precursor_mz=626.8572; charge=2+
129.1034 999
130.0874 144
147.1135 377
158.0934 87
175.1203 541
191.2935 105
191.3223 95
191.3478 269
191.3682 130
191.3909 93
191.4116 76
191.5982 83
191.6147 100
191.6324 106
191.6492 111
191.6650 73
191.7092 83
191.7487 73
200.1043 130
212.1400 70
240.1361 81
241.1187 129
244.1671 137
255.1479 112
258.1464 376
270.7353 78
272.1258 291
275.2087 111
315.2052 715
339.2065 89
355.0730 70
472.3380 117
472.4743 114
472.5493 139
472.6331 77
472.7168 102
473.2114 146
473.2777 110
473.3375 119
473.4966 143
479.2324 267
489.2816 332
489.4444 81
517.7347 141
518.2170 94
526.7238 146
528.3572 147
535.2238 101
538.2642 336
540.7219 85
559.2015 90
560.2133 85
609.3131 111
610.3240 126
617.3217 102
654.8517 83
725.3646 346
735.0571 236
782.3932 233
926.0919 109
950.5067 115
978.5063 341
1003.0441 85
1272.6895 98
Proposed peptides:
#1 RPLENDGPVKK: very strong, 99%
Chemical formula: C54H93N17O17 | Calculated monoisotopic mass: 1251.6935 Da | Precursor mass error: +5.0 ppm | Matched intensity: 27% | Backbone bonds with an ion: 5 of 10 | Organism: Homo sapiens | Precursor neutral mass: 1251.700 Da | Order not fixed by the main ion series: R1-N5, P8-V9
Peak assignments:
y1-H2O	129.1034
y1-NH3	130.0874
y1	147.1135
y2	275.2087
y5	528.3572
b5	610.3240
b6	725.3646
b7	782.3932
a9	950.5067
b9	978.5063

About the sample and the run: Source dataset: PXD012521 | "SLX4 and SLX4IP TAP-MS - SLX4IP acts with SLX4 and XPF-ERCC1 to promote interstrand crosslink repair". Sample origin: Homo sapiens. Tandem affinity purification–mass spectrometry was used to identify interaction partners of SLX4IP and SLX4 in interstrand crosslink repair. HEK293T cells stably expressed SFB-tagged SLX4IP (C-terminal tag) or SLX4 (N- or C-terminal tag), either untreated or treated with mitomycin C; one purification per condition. Conditions of this sample: strain: HEK293T; material: cells; treatment: untreated; extract: tandem affinity purification (streptavidin and S-protein beads). Proteolytic enzyme: trypsin. MS/MS on Q Exactive, fragmentation by HCD.